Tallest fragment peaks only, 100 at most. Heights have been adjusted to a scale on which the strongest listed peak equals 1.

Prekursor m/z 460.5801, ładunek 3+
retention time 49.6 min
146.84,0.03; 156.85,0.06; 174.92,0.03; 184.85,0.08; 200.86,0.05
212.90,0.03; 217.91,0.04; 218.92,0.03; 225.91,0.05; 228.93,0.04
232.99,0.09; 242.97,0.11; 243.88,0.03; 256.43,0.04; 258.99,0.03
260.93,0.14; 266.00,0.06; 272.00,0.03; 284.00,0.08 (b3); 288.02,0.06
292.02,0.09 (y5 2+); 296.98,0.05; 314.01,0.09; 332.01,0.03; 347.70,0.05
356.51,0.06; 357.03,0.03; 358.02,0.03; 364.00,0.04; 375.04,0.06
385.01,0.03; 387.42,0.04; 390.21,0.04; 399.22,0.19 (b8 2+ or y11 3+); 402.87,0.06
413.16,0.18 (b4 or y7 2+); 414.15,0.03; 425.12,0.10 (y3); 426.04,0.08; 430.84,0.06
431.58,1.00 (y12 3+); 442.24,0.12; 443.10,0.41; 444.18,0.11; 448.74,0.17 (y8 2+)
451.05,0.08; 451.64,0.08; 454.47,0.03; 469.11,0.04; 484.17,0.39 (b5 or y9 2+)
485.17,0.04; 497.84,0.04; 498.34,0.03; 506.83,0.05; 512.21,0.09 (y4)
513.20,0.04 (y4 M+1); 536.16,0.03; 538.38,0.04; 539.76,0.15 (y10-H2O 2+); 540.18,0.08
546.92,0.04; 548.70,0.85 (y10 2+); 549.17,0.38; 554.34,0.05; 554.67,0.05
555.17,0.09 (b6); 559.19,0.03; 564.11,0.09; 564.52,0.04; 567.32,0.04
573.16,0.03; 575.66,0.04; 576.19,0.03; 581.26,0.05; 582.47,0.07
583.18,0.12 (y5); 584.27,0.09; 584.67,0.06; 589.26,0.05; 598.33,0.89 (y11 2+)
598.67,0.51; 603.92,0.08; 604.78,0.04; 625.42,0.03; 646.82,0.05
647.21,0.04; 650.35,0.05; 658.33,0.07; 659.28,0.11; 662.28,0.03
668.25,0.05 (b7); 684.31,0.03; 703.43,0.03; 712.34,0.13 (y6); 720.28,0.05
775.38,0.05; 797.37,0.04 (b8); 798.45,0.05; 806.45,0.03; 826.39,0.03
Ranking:
* SPVEAAIEASHLR, probability 99%
Elemental formula: C59H98N18O20; Calculated monoisotopic mass: 1378.7205 Da; Intensity explained: 46%; Backbone bonds with an ion: 9 of 12; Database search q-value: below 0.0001; Measured neutral mass: 1378.718 Da

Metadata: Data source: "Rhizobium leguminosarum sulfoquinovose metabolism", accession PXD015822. Organism: Rhizobium cf. leguminosarum. Sample details: material: whole cell lysate; treatment: sulfoquinovose. The protein sample was treated with trypsin for digestion. Note that the data were acquired on LTQ Orbitrap Elite with CID fragmentation. Fragment tolerance: 0.5 m/z.